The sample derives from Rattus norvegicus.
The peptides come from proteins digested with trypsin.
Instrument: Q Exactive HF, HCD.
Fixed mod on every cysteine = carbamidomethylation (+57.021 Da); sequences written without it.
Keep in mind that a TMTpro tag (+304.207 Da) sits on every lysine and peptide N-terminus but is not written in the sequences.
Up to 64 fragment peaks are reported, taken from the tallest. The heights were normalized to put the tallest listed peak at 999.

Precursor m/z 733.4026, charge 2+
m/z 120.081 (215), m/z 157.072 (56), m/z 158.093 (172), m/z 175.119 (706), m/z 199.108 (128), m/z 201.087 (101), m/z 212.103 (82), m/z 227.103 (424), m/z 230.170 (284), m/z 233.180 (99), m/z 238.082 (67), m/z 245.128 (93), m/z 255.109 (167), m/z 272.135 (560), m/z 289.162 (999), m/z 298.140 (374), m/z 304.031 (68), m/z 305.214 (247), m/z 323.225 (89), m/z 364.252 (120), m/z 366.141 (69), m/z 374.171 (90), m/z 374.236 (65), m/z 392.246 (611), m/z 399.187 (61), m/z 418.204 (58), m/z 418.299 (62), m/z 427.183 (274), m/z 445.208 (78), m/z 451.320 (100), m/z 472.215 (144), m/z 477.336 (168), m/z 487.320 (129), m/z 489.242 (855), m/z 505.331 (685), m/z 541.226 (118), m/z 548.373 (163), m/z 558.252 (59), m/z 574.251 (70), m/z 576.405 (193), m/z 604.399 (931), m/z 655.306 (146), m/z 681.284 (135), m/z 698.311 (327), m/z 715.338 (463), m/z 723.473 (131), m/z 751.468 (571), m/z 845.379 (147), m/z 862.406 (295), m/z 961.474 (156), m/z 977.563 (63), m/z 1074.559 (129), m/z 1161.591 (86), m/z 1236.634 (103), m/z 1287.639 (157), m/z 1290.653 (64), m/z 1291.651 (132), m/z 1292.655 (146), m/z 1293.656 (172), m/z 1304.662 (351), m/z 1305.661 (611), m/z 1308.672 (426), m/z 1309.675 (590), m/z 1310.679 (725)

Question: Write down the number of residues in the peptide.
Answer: The peptide has 10 residues.

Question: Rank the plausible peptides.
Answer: SLVFPEAENR
Confidence: high

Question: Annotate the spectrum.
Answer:
175.119: y1
289.162: y2
418.204: y3
489.242: y4
715.338: y6
862.406: y7
961.474: y8
1074.559: y9
392.246: b1
505.331: b2
604.399: b3
751.468: b4
977.563: b6
158.093: y1-NH3
272.135: y2-NH3
472.215: y4-NH3
698.311: y6-NH3
845.379: y7-NH3
487.320: b2-H2O
364.252: a1
477.336: a2
576.405: a3
723.473: a4
199.108: internal-PE-CO
201.087: internal-EA
227.103: internal-PE
245.128: internal-FP
298.140: internal-PEA
374.171: internal-FPE
427.183: internal-PEAE
445.208: internal-FPEA
541.226: internal-PEAEN
120.081: imm. F
305.214: intact tag

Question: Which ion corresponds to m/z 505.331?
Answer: You are looking at b2 at m/z 505.331, which corresponds to the first 2 residues (SL), charge 1+.